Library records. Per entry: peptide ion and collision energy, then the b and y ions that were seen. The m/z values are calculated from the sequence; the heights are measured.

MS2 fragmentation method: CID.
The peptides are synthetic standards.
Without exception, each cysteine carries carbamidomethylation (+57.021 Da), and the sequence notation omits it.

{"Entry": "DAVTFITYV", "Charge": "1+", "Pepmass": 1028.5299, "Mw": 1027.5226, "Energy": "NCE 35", "mzs": [495.281, 534.256, 642.350, 647.340, 743.397, 748.388, 911.451], "intensities": [2, 7, 4, 33, 5, 33, 100], "label": ["y4", "b5", "y5", "b6", "y6", "b7", "b8"]}

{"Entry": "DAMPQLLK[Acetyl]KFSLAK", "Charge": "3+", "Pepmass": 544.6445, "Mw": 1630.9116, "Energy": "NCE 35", "mzs": [187.071, 318.112, 657.911, 723.431], "intensities": [3, 7, 100, 27], "label": ["b2", "b3", "y11++", "y12++"]}

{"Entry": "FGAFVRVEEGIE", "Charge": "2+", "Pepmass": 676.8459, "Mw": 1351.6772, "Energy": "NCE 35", "mzs": [205.097, 261.145, 276.134, 318.166, 339.690, 389.224, 416.214, 423.203, 447.209, 453.745, 465.748, 518.267, 522.271, 539.282, 546.777, 574.801, 576.251, 603.312, 777.441, 831.421, 906.483, 930.489, 1035.526, 1077.557, 1092.547, 1148.595, 1205.616], "intensities": [1, 4, 4, 5, 2, 2, 2, 4, 11, 2, 3, 4, 7, 4, 42, 5, 10, 100, 8, 16, 25, 11, 24, 7, 31, 2, 19], "label": ["b2", "y2", "b3", "y3", "b6++", "b7++", "y7++", "b4", "y4", "b8++", "y8++", "b9++", "b5", "y9++", "b10++", "y10++", "y5", "y11++", "b7", "y7", "b8", "y8", "b9", "y9", "b10", "y10", "y11"]}

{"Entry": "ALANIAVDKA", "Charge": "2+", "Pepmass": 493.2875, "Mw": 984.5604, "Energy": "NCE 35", "mzs": [185.128, 218.150, 256.166, 333.177, 365.708, 370.208, 401.227, 432.245, 448.764, 457.769, 483.293, 503.282, 554.330, 616.366, 653.398, 730.409, 768.425, 801.446, 896.520, 914.531], "intensities": [18, 8, 7, 22, 2, 16, 14, 44, 100, 16, 34, 55, 33, 21, 31, 22, 24, 76, 7, 2], "label": ["b2", "y2", "b3", "y3", "y7++", "b4", "y8++", "y4", "b9++", "y9++", "b5", "y5", "b6", "y6", "b7", "y7", "b8", "y8", "b9", "y9"]}

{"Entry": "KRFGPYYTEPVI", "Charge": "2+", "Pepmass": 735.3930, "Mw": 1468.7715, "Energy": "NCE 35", "mzs": [231.170, 285.203, 328.223, 456.740, 457.266, 489.293, 507.264, 558.313, 571.785, 586.346, 620.311, 669.846, 671.346, 721.377, 749.409, 884.440, 912.473, 1013.520, 1142.563, 1185.583, 1341.684], "intensities": [3, 2, 25, 2, 3, 1, 2, 4, 10, 2, 20, 100, 3, 2, 5, 2, 12, 4, 72, 2, 3], "label": ["y2", "b2", "y3", "b7++", "y4", "b4", "b8++", "y5", "b9++", "b5", "b10++", "b11++", "y11++", "y6", "b6", "y7", "b7", "b8", "b9", "y10", "y11"]}

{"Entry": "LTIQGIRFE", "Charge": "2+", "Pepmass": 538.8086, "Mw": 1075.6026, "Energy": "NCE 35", "mzs": [215.139, 295.129, 311.171, 328.223, 375.201, 391.748, 431.743, 451.230, 456.282, 465.282, 482.267, 513.303, 564.314, 621.336, 626.387, 749.394, 782.488, 862.478, 929.557, 963.526], "intensities": [14, 28, 4, 2, 4, 8, 82, 70, 30, 11, 6, 6, 16, 100, 14, 60, 37, 35, 9, 4], "label": ["b2", "y2", "y5++", "b3", "y6++", "b7++", "y7++", "y3", "b4", "b8++", "y8++", "b5", "y4", "y5", "b6", "y6", "b7", "y7", "b8", "y8"]}

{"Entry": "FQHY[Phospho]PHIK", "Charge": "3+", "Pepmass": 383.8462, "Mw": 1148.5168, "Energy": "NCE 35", "mzs": [147.113, 199.132, 207.100, 247.658, 260.197, 276.134, 328.615, 369.173, 377.141, 397.256, 413.193, 437.702, 445.671, 494.309, 501.731, 502.213, 656.223, 737.338], "intensities": [6, 5, 1, 6, 8, 14, 10, 17, 5, 4, 7, 100, 19, 24, 3, 13, 1, 2], "label": ["y1", "y3++", "b3++", "y4++", "y2", "b2", "b4++", "y5++", "b5++", "y3", "b3", "y6++", "b6++", "y4", "y7++", "b7++", "b4", "y5"]}

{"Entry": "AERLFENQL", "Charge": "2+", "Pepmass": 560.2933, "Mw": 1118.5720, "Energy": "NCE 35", "mzs": [260.160, 357.188, 374.203, 430.717, 470.272, 494.746, 503.246, 617.341, 650.314, 746.383, 763.398, 860.426, 919.500, 988.485], "intensities": [3, 13, 9, 8, 9, 100, 9, 18, 6, 21, 6, 10, 2, 5], "label": ["y2", "b3", "y3", "b7++", "b4", "b8++", "y4", "b5", "y5", "b6", "y6", "b7", "y7", "b8"]}